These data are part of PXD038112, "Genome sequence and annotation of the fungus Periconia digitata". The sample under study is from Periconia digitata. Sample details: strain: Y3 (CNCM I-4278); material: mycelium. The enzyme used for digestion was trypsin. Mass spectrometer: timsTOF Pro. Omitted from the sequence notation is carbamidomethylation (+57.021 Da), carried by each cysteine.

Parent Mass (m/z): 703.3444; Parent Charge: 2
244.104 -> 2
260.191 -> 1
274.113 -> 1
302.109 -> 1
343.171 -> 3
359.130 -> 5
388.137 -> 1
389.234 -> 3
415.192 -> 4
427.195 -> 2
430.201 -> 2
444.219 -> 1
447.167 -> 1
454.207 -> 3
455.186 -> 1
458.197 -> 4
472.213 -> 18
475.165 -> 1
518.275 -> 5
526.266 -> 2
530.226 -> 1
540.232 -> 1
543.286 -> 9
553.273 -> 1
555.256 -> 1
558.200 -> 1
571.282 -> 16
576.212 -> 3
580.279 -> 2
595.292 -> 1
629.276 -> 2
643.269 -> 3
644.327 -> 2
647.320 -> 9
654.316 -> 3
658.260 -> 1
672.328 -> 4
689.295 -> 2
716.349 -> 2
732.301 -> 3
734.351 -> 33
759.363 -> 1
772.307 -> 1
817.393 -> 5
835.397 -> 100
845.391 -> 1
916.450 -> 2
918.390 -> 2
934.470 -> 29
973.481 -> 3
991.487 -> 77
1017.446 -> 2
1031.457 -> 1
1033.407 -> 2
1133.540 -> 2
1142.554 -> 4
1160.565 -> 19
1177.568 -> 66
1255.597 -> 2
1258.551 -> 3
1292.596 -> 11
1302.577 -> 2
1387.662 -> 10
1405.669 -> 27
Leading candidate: LDWGVTSEEELK 0.99
PTMs: none
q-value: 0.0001
Source protein: Pyruvate dehydrogenase E1 component subunit alpha (PDIGIT_LOCUS7555, A0A9W4UF00)
Location: 338-349
Protein's organism: Periconia digitata
Measured neutral mass: 1404.674 Da
Order not fixed by the main ion series: L11-K12
Ion assignments: 835.397 (y7) | 991.487 (y9) | 1177.568 (y10) | 734.351 (y6) | 934.470 (y8) | 1405.669 (parent) | 472.213 (b4) | 571.282 (b5) | 1292.596 (y11) | 647.320 (y5) | 543.286 (a5) | 518.275 (y4) | 817.393 (y7-18) | 359.130 (int DWG) | 672.328 (b6) | 458.197 (int DWGV) | 415.192 (b3) | 343.171 (int WGV) | 389.234 (y3) | 654.316 (b6-18) | 973.481 (y9-18) | 454.207 (b4-18) | 716.349 (y6-18) | 580.279 (y10-18^2) | 244.104 (int WG) | 1017.446 (b9) | 916.450 (y8-18) | 447.167 (int TSEE) | 553.273 (b5-18) | 444.219 (a4) | 759.363 (b7) | 475.165 (int SEEE) | 302.109 (int DW) | 260.191 (y2)